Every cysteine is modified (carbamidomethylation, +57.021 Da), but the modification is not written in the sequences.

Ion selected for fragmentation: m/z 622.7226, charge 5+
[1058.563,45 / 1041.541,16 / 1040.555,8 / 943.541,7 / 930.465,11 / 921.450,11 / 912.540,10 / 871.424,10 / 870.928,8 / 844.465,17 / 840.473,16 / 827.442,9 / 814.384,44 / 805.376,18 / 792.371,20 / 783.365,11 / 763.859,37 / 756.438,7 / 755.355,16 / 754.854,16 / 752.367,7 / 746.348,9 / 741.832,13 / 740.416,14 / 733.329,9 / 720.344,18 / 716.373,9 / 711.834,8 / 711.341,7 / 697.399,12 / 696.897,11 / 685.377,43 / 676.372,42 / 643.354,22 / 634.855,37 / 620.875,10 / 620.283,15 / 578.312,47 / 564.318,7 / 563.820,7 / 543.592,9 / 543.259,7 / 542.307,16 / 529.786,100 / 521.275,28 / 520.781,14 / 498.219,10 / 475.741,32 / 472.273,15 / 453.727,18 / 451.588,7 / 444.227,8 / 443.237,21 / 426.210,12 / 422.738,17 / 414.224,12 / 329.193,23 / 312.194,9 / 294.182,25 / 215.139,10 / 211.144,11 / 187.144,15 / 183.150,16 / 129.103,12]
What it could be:
1) KYRIPADVDPLTITSSLSSDGVLTVNGPR with a calcium ion in place of two protons (+37.947 Da) (unlocalised), probability 90%
Protein: Alpha-crystallin B chain (CRYAB, P02511); Precursor neutral mass: 3108.577 Da
What each peak is: internal IP-CO at 183.150, internal LT-CO at 187.144, internal IP at 211.144, internal LT at 215.139, internal PLT-H2O at 294.182, internal PLT at 312.194, y3 at 329.193, b7-NH3^2+ at 414.224, b7^2+ at 422.738, y4-NH3 at 426.210, y4 at 443.237, b8^2+ at 472.273, internal PADVD at 498.219, b9-H2O^2+ at 520.781, b9-NH3^2+ at 521.275, b9^2+ at 529.786, y5 at 542.307, b10^2+ at 578.312, y12^2+ at 620.283, b11^2+ at 634.855, y6 at 643.354, b12-H2O^2+ at 676.372, b12^2+ at 685.377, y14-H2O^2+ at 711.341, y14-NH3^2+ at 711.834, y14^2+ at 720.344, b21^3+ at 752.367, y15-H2O^2+ at 754.854, y15-NH3^2+ at 755.355, y7 at 756.438, y15^2+ at 763.859, y16-H2O^2+ at 805.376, y16^2+ at 814.384, b7-NH3 at 827.442, b7 at 844.465, y17^2+ at 870.928, y17^2+ isotope at 871.424, y18^2+ at 921.450, b8 at 943.541, b9-H2O at 1040.555, b9-NH3 at 1041.541, b9 at 1058.563

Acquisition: Taxonomy: Homo sapiens. Sample details: material: lens fiber cells; extract: urea-insoluble fraction. The sample was digested using trypsin. MS instrument: Q Exactive | fragmentation: HCD.